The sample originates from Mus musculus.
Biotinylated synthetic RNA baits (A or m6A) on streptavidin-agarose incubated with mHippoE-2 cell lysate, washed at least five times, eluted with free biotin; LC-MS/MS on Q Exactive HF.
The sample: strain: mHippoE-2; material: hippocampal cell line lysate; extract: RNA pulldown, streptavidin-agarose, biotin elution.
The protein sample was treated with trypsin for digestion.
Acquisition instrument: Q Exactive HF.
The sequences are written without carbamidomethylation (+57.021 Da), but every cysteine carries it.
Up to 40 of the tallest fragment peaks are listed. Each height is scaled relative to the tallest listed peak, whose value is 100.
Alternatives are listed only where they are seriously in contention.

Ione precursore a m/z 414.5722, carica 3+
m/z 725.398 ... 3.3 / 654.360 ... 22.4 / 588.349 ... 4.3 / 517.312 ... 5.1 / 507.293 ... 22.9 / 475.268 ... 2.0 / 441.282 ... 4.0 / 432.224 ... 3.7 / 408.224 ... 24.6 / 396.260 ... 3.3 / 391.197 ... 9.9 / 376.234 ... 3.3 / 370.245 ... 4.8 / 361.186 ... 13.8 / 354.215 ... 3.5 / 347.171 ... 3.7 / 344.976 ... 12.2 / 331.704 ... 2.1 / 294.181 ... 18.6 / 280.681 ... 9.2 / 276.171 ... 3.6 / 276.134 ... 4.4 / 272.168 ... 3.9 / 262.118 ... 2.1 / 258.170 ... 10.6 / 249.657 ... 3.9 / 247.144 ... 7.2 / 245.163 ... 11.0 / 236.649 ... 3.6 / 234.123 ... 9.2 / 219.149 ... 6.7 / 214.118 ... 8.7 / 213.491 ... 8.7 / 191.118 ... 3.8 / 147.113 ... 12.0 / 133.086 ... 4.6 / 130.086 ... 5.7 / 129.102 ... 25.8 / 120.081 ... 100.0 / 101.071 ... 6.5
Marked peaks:
- Imm-Q, 101.071
- Imm-F, 120.081
- y1-H2O, 129.102
- y1-NH3, 130.086
- y1, 147.113
- internal VN, 214.118
- internal FV-CO, 219.149
- internal NF-CO, 234.123
- internal FV, 247.144
- internal NF, 262.118
- internal QF, 276.134
- y2-H2O, 276.171
- y2, 294.181
- internal QFA, 347.171
- internal FVN, 361.186
- b3, 370.245
- y3-NH3, 391.197
- y3, 408.224
- internal AFVN, 432.224
- internal KQFA, 475.268
- y4, 507.293
- b4, 517.312
- b5, 588.349
- y5, 654.360
- y6, 725.398
Candidate: LKQFAFVNFK
Reliability: secure, 99%
Other possibilities: n/a
Formula: C62H92N14O13
Calculated monoisotopic mass: 1240.6968 Da
Precursor error: -1.7 ppm
Backbone bonds with an ion: 7 of 9
Protein match: RNA-binding protein 7 (Rbm7, Q9CQT2)
Location: 49-58
Protein's organism: Mus musculus
Observed mass: 1240.695 Da
Stretches of unproven order: L1-Q3